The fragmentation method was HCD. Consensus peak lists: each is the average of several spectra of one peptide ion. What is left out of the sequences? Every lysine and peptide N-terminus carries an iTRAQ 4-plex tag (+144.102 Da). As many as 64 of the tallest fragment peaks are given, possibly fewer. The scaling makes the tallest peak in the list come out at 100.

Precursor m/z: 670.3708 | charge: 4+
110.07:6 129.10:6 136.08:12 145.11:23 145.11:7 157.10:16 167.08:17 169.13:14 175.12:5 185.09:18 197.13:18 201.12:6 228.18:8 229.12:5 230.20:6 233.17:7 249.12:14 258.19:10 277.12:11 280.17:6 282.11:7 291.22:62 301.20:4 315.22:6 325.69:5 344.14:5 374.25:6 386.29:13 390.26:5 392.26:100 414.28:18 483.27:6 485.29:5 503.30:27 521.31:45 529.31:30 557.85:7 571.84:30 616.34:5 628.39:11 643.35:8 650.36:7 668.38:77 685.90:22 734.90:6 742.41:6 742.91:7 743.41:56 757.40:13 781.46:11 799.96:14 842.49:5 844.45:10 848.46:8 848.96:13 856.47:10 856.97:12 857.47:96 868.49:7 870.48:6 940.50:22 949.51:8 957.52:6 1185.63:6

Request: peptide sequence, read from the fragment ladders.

The precursor ion (m/z 670.3708, charge 4+) has a neutral mass of 2677.454 Da.

y ions, from the C-terminus, starting at water plus a proton (19.018):
y1 291.22: +272.20 = K(+144.10)
y2 392.26: +101.04 = T
y3 521.31: +129.05 = E
y4 668.38: +147.07 = F
y5 781.46: +113.08 = L/I
y6 868.49: +87.03 = S
MH+ minus the last y ion: 1809.97 = unidentified residues

b-ion series, N-terminus onward, starting at 1.007 (a proton):
b1 258.19: +257.18 = L/I with the terminal +144.10
b2 315.22: +57.03 = G
b3 414.28: +99.06 = V
b4 529.31: +115.03 = D
b5 643.35: +114.04 = N
b6 757.40: +114.05 = N
b7 870.48: +113.08 = L/I

Across the two ladders, b 870.48 to the complement of y 868.49: 940.50 = unidentified residues

From these steps alone: LGVDNNL[940.50]SLFETK. L = Leu or Ile.

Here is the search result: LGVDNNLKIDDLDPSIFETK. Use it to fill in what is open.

K(itraq4)IDDLDP weighs 940.499, for the gap of 940.50.
Whole peptide: calculated 2677.454 Da, measured 2677.454.

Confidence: firm, 99%
Peak identities: [(392.26, "y(2)"), (857.47, "b(13) 2+"), (668.38, "y(4)"), (291.22, "y(1)"), (743.41, "b(11) 2+"), (521.31, "y(3)"), (571.84, "b(8) 2+"), (529.31, "b(4)"), (503.30, "y(3)-H2O"), (145.11, "whole tag"), (685.90, "b(10) 2+"), (940.50, "b(15)-H2O 2+"), (185.09, "PS internal"), (414.28, "b(3)"), (167.08, "PS-H2O internal"), (157.10, "GV internal"), (249.12, "FE-CO internal"), (799.96, "b(12) 2+"), (757.40, "b(6)"), (386.29, "a(3)"), (848.96, "b(13)-NH3 2+"), (628.39, "b(9) 2+"), (277.12, "FE internal"), (781.46, "y(5)"), (258.19, "b(1)"), (949.51, "b(15) 2+"), (643.35, "b(5)"), (848.46, "b(13)-H2O 2+"), (868.49, "y(6)"), (650.36, "y(4)-H2O"), (734.90, "b(11)-NH3 2+"), (201.12, "SI internal"), (1185.63, "b(19)-H2O 2+"), (374.25, "y(2)-H2O"), (483.27, "y(7) 2+"), (315.22, "b(2)"), (129.10, "GV-CO internal"), (230.20, "a(1)"), (870.48, "b(7)"), (229.12, "ID internal"), (842.49, "a(7)"), (616.34, "KIDD internal"), (344.14, "IDD internal"), (325.69, "y(4)-H2O 2+")]